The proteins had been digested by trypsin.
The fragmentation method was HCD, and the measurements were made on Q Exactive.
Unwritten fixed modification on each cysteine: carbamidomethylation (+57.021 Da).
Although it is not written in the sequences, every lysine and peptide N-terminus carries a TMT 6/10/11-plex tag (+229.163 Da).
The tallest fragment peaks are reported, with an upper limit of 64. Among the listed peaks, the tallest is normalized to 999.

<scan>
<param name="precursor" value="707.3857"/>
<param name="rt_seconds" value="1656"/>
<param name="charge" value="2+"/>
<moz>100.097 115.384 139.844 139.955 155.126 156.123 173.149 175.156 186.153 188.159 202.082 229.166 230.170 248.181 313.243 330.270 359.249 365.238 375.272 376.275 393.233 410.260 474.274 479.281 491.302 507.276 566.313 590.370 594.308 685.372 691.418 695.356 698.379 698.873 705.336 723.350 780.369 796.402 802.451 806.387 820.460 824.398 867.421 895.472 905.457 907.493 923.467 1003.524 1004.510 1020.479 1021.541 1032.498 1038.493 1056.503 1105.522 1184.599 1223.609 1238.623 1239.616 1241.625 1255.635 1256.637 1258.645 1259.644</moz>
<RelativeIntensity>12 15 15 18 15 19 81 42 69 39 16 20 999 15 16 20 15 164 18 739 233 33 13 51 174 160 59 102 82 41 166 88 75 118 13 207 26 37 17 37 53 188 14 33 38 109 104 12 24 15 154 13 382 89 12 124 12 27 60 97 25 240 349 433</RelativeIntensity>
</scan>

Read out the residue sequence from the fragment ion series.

Precursor record: m/z 707.3857 | charge 2+ | neutral mass 1412.757 Da.

The y ions, taken from the C-terminus, build up from water plus a proton (19.018):
y1 376.275: +357.257 = K(+229.16)
y2 491.302: +115.027 = D
y3 590.370: +99.068 = V
y4 691.418: +101.048 = T
y5 820.460: +129.042 = E
y6 907.493: +87.033 = S
y7 1021.541: +114.048 = N
From the end of the y ladder to the whole peptide (MH+): 392.22 = Y with the terminal +229.16

Here is the b series, read from the N-terminus and starting from a proton (1.007):
b1 393.233: +392.226 = Y with the terminal +229.16
b2 507.276: +114.043 = N
b3 594.308: +87.032 = S
b4 723.350: +129.042 = E
b5 824.398: +101.048 = T
b6 923.467: +99.069 = V
b7 1038.493: +115.026 = D
Subtract the last b ion from the whole peptide (MH+, less water): 357.26 = K(+229.16)

So the match is YNSETVDK, and its mass works out to 1412.755 Da.

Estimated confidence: confident, 99%
Fragment matches: 202.08 (internal NS), 230.17 (intact tag), 359.25 (y1-NH3), 365.24 (a1), 376.28 (y1), 393.23 (b1), 474.27 (y2-NH3), 479.28 (a2), 491.30 (y2), 507.28 (b2), 566.31 (a3), 590.37 (y3), 594.31 (b3), 691.42 (y4), 695.36 (a4), 698.38 (parent-H2O(2+)), 698.87 (parent-NH3(2+)), 705.34 (b4-H2O), 723.35 (b4), 796.40 (a5), 802.45 (y5-H2O), 806.39 (b5-H2O), 820.46 (y5), 824.40 (b5), 895.47 (a6), 905.46 (b6-H2O), 907.49 (y6), 923.47 (b6), 1003.52 (y7-H2O), 1004.51 (y7-NH3), 1020.48 (b7-H2O), 1021.54 (y7), 1038.49 (b7)